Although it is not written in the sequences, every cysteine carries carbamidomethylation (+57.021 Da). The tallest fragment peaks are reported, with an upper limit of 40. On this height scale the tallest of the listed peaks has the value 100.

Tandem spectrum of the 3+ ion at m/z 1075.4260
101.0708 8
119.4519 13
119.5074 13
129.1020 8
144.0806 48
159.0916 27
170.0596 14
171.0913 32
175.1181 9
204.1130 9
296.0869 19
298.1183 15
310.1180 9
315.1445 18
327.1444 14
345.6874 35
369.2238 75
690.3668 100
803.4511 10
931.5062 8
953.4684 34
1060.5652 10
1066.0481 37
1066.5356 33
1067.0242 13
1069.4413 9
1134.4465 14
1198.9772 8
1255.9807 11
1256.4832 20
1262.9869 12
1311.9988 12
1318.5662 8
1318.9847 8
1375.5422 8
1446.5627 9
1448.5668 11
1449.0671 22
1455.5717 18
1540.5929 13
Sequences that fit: unassigned

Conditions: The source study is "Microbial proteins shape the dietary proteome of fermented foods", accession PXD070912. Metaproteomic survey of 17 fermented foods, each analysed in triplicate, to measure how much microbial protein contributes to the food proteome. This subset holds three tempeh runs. Enzymatic digestion was performed using trypsin. MS/MS on Orbitrap Exploris 480, fragmentation by HCD.